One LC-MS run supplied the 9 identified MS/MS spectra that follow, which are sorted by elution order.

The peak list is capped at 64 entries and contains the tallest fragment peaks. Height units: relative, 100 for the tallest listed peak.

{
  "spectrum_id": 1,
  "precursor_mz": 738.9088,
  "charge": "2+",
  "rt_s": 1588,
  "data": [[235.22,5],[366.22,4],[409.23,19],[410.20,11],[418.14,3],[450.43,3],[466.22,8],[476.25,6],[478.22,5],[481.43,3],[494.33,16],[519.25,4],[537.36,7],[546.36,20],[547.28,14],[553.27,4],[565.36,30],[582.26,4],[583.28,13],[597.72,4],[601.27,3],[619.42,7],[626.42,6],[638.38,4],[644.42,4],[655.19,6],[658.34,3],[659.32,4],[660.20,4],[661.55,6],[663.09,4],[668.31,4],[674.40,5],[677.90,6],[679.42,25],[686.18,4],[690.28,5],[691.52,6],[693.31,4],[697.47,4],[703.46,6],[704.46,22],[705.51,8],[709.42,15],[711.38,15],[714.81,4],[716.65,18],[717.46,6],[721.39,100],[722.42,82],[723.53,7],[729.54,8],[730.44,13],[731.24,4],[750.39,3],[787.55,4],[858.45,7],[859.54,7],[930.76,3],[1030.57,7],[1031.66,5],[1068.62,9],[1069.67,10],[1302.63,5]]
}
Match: LAVYTAAAGIHPHR
Est. probability: 99%
Not ruled out: none
Modifications: none
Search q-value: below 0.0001
Order not shown by the fragments: L1-Y4, T5-A6, A8-G9
Marked peaks: 546.36 y4 | 409.23 y3 | 583.28 b12^2+ | 1068.62 b11 | 858.45 y8 | 619.42 b6 | 1030.57 y10 | 1031.66 y10 iso1 | 690.28 b7 | 1302.63 b13 | 787.55 y7 | 659.32 y5

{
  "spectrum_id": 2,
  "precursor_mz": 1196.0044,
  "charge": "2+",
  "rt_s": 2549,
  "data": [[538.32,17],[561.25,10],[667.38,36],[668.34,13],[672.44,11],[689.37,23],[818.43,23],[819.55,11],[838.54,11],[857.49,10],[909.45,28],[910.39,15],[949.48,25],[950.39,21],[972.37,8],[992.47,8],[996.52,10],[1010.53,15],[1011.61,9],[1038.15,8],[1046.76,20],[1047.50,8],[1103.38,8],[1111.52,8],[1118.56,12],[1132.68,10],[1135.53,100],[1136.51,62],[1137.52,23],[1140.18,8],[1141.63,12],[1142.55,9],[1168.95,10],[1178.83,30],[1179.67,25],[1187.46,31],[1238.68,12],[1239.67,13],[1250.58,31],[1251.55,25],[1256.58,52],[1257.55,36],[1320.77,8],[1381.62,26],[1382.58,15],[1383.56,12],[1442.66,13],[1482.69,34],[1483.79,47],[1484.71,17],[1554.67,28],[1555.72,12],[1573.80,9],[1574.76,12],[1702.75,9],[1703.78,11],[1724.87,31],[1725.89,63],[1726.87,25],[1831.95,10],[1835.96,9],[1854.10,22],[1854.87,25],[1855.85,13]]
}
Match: IGETHEGNATMDWMEQEQER
Est. probability: 99%
Not ruled out: none
Modifications: none
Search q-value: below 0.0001
Order not shown by the fragments: I1-E3, T4-H5, G7-N8, E17-R20
Marked peaks: 1135.53 y8 | 1136.51 y8 iso1 | 1256.58 b12 | 1257.55 b12 iso1 | 667.38 b6 | 1482.69 y11 | 1250.58 y9 | 1724.87 y14 | 1187.46 precursor-18^2+ | 909.45 b9 | 1381.62 y10 | 949.48 y7 | 1251.55 y9 iso1 | 818.43 y6 | 689.37 y5 | 1046.76 y17^2+ | 538.32 b5 | 1010.53 b10 | 1382.58 y10 iso1 | 910.39 b9 iso1 | 668.34 b6 iso1 | 1442.66 b13 | 1141.63 b11 | 1118.56 y8-17 | 1703.78 b15 iso1 | 672.44 y5-17 | 819.55 y6 iso1 | 838.54 b8 | 561.25 y4 | 1702.75 b15 | 1142.55 b11 iso1 | 1573.80 b14 | 1011.61 b10 iso1 | 992.47 b10-18

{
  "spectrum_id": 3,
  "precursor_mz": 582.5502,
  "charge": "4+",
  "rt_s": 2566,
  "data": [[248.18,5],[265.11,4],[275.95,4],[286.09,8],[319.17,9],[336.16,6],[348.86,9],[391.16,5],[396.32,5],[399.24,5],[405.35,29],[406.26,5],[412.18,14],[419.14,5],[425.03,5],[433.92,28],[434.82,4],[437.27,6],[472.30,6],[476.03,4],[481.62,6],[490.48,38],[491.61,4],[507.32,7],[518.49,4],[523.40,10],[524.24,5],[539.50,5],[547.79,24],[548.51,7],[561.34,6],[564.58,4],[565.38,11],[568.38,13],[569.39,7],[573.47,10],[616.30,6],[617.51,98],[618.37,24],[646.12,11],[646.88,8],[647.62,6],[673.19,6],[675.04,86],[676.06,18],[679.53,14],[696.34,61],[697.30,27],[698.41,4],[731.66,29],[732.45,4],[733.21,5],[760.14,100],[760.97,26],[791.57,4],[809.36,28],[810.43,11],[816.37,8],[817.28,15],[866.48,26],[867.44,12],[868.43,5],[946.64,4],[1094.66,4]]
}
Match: HTVTEQLGLDPANVHVPEGSAR
Est. probability: 90%
Not ruled out: none
Modifications: none
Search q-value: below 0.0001
Order not shown by the fragments: H1-E5, P11-V16, P17-R22
Marked peaks: 760.14 y15^2+ | 617.51 y12^2+ | 675.04 y13^2+ | 696.34 b6 | 490.48 b9^2+ | 731.66 y14^2+ | 405.35 b7^2+ | 809.36 b7 | 433.92 b8^2+ | 697.30 b6 iso1 | 866.48 b8 | 547.79 b10^2+ | 412.18 y12^3+ | 568.38 b5 | 867.44 b8 iso1 | 810.43 b7 iso1 | 348.86 b6^2+ | 816.37 y16^2+ | 616.30 y6 | 1094.66 b10

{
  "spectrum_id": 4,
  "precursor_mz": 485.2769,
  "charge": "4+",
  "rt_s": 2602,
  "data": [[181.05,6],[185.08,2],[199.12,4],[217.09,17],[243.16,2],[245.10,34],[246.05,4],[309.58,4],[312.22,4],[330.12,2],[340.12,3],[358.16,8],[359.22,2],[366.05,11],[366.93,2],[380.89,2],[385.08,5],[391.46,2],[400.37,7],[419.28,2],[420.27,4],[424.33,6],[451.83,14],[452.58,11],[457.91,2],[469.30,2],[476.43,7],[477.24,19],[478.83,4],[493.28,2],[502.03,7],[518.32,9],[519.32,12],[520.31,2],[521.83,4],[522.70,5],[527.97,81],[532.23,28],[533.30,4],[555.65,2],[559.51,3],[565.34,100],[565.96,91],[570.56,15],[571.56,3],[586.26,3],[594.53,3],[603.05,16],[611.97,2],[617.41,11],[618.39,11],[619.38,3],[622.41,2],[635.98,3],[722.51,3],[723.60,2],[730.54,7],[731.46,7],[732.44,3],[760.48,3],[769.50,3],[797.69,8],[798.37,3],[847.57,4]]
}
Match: DEIEVGRPLAKPTPIFR
Est. probability: 95%
Not ruled out: none
Modifications: none
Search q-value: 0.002
Order not shown by the fragments: D1-E2, E4-V5, G6-R7, P8-K11, P12-T13, P14-R17
Marked peaks: 565.34 y15^3+ | 527.97 y14^3+ | 245.10 b2 | 532.23 y4 | 217.09 a2 | 570.56 y10^2+ | 451.83 y12^3+ | 366.05 y6^2+ | 358.16 b3 | 730.54 y6 | 847.57 y15^2+ | 533.30 y4 iso1 | 340.12 b3-18 | 586.26 b5 | 330.12 a3 | 359.22 b3 iso1

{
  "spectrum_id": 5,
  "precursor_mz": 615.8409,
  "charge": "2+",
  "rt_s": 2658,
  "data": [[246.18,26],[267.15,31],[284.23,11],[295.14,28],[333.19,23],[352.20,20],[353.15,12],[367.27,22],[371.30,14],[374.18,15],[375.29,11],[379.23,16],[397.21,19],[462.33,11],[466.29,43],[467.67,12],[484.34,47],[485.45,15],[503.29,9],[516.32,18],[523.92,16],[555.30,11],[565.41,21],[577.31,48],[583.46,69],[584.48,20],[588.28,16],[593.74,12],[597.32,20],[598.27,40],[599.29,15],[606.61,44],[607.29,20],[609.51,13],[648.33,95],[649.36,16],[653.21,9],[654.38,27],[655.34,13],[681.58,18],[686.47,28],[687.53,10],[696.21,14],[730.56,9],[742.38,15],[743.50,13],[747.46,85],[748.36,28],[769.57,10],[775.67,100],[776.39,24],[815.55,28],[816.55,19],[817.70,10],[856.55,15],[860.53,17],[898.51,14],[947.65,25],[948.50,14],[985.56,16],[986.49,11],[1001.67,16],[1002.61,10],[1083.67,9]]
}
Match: ALVSLVADESAR
Est. probability: 99%
Not ruled out: none
Modifications: none
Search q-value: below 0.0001
Order not shown by the fragments: A1-L2, A11-R12
Marked peaks: 648.33 y6 | 747.46 y7 | 583.46 b6 | 577.31 y5 | 484.34 b5 | 606.61 precursor-18^2+ | 466.29 b5-18 | 748.36 y7 iso1 | 654.38 b7 | 246.18 y2 | 947.65 y9 | 333.19 y3 | 565.41 b6-18 | 584.48 b6 iso1 | 860.53 y8 | 649.36 y6 iso1 | 523.92 y10^2+ | 985.56 b10 | 374.18 y7^2+ | 485.45 b5 iso1 | 371.30 b4 | 898.51 b9 | 948.50 y9 iso1 | 655.34 b7 iso1 | 284.23 b3 | 462.33 y4 | 986.49 b10 iso1 | 769.57 b8

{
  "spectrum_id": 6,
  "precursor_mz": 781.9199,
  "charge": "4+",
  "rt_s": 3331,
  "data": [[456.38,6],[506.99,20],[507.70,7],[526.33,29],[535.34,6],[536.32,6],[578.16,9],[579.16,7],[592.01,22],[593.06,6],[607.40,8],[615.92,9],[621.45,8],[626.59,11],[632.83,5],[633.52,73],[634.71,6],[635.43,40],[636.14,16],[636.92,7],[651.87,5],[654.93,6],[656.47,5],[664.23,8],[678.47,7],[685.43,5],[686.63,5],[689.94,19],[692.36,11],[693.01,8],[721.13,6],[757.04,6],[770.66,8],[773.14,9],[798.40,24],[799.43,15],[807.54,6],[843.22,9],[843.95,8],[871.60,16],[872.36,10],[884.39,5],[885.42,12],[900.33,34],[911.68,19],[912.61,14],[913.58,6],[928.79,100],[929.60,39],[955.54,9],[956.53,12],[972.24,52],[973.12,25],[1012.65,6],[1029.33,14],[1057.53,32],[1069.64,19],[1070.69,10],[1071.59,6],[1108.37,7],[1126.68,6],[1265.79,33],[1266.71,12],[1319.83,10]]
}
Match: RAAAEEGIITGISGGGALQAAGQVAARPEFAGK
Est. probability: 90%
Not ruled out: none
Modifications: none
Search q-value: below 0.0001
Order not shown by the fragments: R1-G7, L18-A21, G22-K33
Marked peaks: 928.79 y20^2+ | 972.24 y21^2+ | 635.43 b13^2+ | 900.33 y19^2+ | 1057.53 y23^2+ | 798.40 b8 | 592.01 b12^2+ | 506.99 b10^2+ | 911.68 b9 | 1069.64 b11 | 871.60 y18^2+ | 799.43 b8 iso1 | 692.36 b15^2+ | 1070.69 b11 iso1 | 843.22 y17^2+ | 615.92 y12^2+ | 721.13 b16^2+ | 456.38 b9^2+ | 535.34 b11^2+ | 1012.65 b10 | 807.54 y16^2+ | 685.43 b7

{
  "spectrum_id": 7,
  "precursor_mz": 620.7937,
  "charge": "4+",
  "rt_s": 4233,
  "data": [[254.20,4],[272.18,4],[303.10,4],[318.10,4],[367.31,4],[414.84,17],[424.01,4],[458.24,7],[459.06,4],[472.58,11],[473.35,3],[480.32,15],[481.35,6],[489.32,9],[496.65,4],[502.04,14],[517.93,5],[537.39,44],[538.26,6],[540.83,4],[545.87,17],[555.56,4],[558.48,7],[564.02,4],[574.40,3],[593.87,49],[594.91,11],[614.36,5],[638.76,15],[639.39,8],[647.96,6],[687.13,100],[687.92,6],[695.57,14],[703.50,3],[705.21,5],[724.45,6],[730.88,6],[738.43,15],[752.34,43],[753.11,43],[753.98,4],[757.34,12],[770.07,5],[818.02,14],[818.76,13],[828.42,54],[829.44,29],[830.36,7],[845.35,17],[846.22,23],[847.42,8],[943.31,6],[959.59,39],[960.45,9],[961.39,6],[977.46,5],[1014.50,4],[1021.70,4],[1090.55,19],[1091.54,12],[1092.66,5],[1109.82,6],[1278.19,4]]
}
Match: EFIRDNAMMWLEEFHADGLR
Est. probability: 90%
Not ruled out: none
Modifications: none
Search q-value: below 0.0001
Order not shown by the fragments: E1-A7, E13-R20
Marked peaks: 687.13 y11^2+ | 828.42 b7-18 | 593.87 y10^2+ | 537.39 y9^2+ | 752.34 y12^2+ | 829.44 b7-18 iso1 | 846.22 b7 | 1090.55 b9-18 | 414.84 b7-18^2+ | 545.87 y13^3+ or b9-18^2+ | 638.76 b10-18^2+ | 695.57 b11-18^2+ | 502.04 y12^3+ | 818.02 y13^2+ | 757.34 b6-18 | 1091.54 b9-18 iso1 | 472.58 y8^2+ | 489.32 b8^2+ | 847.42 b7 iso1 | 647.96 b10^2+ | 977.46 b8

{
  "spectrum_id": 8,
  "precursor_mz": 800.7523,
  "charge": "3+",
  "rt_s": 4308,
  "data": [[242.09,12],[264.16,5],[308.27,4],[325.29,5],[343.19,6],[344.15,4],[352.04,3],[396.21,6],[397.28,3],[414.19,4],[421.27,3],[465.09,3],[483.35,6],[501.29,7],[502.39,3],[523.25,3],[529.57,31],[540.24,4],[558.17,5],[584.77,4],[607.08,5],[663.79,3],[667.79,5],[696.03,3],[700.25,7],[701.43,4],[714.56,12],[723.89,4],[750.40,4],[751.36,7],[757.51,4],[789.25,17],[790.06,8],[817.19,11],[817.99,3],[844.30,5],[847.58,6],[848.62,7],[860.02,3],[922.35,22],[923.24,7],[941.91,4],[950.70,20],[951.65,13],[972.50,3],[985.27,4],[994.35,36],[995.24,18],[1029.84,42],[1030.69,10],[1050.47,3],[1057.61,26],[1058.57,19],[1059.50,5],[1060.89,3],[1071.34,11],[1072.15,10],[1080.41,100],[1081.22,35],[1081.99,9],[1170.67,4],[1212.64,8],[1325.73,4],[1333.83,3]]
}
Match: LQTASGPLGELYLPLFGEHMAR
Est. probability: 99%
Not ruled out: none
Modifications: none
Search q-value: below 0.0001
Order not shown by the fragments: L1-Q2, P7-L8, G9-E10, P14-F16, G17-R22
Marked peaks: 1080.41 y20^2+ | 1029.84 y19^2+ | 994.35 y18^2+ | 529.57 y9^2+ | 1057.61 y9 | 922.35 y16^2+ | 950.70 y17^2+ | 1058.57 y9 iso1 | 242.09 b2 | 1071.34 y20-18^2+ or y20-17^2+ | 817.19 y14^2+ | 1212.64 b12-18 | 700.25 y6 | 751.36 b8-17 | 501.29 b5 | 343.19 b3 | 396.21 b4-18 | 558.17 b6 | 540.24 b6-18 | 723.89 y12^2+ | 701.43 y6 iso1 | 750.40 b8-18 | 414.19 b4 | 1325.73 b13-18 | 1170.67 y10 | 502.39 b5 iso1 | 1333.83 y11

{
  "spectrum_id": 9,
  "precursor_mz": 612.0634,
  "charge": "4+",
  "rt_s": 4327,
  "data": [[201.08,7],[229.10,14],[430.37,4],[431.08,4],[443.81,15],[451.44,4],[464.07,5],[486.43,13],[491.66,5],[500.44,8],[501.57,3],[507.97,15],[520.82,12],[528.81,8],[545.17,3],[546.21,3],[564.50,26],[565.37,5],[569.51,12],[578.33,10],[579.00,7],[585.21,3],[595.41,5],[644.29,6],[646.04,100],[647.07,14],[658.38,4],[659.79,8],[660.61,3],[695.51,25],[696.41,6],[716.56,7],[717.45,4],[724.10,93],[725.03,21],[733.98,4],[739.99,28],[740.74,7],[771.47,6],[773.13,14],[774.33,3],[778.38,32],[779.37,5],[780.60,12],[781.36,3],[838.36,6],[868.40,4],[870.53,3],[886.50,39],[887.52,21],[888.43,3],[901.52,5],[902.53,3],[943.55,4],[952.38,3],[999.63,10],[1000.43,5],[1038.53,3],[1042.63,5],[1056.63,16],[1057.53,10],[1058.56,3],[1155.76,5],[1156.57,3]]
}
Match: IDWKDLDLGVYLLQETDSHGK
Est. probability: 99%
Not ruled out: none
Modifications: none
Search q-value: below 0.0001
Order not shown by the fragments: W3-D5, Q14-E15, T16-K21
Marked peaks: 646.04 y11^2+ | 724.10 y13^2+ | 886.50 b7 | 778.38 y20^3+ | 739.99 y19^3+ | 564.50 y10^2+ | 695.51 y12^2+ | 887.52 b7 iso1 | 1056.63 b9 | 443.81 b7^2+ | 507.97 y9^2+ | 773.13 b13^2+ | 229.10 b2 | 780.60 y14^2+ | 569.51 b10-18^2+ | 520.82 y14^3+ | 1057.53 b9 iso1 | 578.33 b10^2+ | 999.63 b8 | 528.81 b9^2+ | 500.44 b8^2+ | 716.56 b12^2+ | 644.29 y6 | 771.47 b6 | 1000.43 b8 iso1 | 1155.76 b10 | 868.40 b7-18 | 658.38 b5 | 1038.53 b9-18 | 1156.57 b10 iso1

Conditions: Material from Cutibacterium granulosum DSM 20700 was analysed. Protease used: trypsin. Instrument = Orbitrap Fusion Lumos; fragmentation = CID. Fragment tolerance: 0.5 m/z.